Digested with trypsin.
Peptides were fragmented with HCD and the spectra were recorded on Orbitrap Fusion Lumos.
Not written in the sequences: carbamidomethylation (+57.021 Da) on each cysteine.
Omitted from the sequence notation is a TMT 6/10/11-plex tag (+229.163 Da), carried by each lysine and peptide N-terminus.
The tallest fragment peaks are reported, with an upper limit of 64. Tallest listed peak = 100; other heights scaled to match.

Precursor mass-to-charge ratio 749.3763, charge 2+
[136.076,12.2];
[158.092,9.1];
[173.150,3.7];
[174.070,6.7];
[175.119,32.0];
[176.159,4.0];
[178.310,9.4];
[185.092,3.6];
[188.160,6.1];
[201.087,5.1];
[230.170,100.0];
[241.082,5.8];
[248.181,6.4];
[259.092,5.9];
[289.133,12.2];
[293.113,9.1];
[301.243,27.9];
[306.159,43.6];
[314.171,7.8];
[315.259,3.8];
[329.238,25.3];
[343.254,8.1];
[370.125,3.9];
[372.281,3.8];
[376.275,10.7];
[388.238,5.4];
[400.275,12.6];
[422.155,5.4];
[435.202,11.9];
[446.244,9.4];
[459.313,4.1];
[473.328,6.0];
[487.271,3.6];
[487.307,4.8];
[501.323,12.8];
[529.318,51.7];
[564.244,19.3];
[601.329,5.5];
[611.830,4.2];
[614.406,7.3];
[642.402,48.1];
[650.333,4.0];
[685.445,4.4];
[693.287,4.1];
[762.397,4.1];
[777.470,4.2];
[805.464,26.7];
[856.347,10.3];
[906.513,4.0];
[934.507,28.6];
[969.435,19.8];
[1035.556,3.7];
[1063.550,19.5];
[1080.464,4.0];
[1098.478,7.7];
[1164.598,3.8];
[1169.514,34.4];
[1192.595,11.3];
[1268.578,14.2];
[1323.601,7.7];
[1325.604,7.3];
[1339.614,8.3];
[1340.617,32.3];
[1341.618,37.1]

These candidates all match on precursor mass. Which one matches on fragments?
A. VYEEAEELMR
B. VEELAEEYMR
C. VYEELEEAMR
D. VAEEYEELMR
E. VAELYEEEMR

E = VAELYEEEMR.

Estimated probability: 0.99
Assignments:
175.119: y1 +R
306.159: y2 +M
435.202: y3 +E
564.244: y4 +E
693.287: y5 +E
856.347: y6 +Y
969.435: y7 +L
1098.478: y8 +E
1169.514: y9 +A
329.238: b1 +V
400.275: b2 +A
529.318: b3 +E
642.402: b4 +L
805.464: b5 +Y
934.507: b6 +E
1063.550: b7 +E
1192.595: b8 +E
158.092: y1-NH3
289.133: y2-NH3
1080.464: y8-H2O
301.243: a1
372.281: a2
501.323: a3
614.406: a4
777.470: a5
906.513: a6
1035.556: a7
1164.598: a8
201.087: internal-AE
241.082: internal-EE-H2O
259.092: internal-EE
293.113: internal-YE
314.171: internal-AEL
422.155: internal-YEE
136.076: imm. Y
230.170: intact tag